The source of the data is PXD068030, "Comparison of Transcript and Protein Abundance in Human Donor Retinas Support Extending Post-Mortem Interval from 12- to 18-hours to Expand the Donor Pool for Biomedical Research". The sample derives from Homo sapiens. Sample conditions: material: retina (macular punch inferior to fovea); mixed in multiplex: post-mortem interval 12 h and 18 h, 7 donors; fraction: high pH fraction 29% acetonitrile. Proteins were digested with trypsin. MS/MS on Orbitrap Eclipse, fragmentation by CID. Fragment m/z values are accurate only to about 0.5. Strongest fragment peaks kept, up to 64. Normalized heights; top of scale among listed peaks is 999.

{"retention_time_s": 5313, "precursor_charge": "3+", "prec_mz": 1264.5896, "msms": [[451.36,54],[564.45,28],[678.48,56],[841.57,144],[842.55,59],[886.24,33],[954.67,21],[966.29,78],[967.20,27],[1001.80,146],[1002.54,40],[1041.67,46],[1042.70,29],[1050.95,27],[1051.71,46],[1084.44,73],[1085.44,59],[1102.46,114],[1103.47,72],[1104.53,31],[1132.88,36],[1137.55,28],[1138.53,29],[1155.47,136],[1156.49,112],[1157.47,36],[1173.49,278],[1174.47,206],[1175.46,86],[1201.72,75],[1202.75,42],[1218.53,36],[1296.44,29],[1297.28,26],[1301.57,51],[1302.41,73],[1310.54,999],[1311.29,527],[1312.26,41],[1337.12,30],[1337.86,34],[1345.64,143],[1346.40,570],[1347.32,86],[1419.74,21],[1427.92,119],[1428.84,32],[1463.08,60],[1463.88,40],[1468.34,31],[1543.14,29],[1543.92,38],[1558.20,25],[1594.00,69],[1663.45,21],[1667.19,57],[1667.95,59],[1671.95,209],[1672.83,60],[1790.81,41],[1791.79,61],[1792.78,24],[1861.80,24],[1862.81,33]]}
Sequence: SSWVM(ox)TC(cam)AYAPSGNYVAC(cam)GGLDNIC(cam)SIYNLK(tmtpro)
Estimated confidence: very high, 99%
Alternative assignments: -
PTMs: oxidation on M5, carbamidomethylation on C7, carbamidomethylation on C18, carbamidomethylation on C25 and a TMTpro tag on K31 | Elemental formula: C158[13C]7H252N40[15N]2O52S4 | Monoisotopic mass: 3790.7424 Da | Explained intensity: 54% | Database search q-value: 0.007 | Observed mass: 3790.747 Da
Assigned peaks: 451.36 = y1; 564.45 = y2; 678.48 = y3; 841.57 = y4; 842.55 = y4 13C; 886.24 = y13(2+); 954.67 = y5; 1001.80 = y15(2+); 1002.54 = b18-H2O(2+); 1041.67 = y6; 1042.70 = y6 13C; 1084.44 = b9-H2O; 1085.44 = b9-H2O 13C; 1102.46 = b9; 1103.47 = b9 13C; 1132.88 = y17(2+); 1155.47 = b10-H2O; 1156.49 = b10-H2O 13C; 1173.49 = b10; 1174.47 = b10 13C; 1201.72 = y7; 1202.75 = y7 13C; 1310.54 = y21(2+); 1345.64 = y22(2+); 1419.74 = b26(2+); 1463.08 = y24(2+); 1543.92 = y10; 1790.81 = b16; 1861.80 = b17; 1862.81 = b17 13C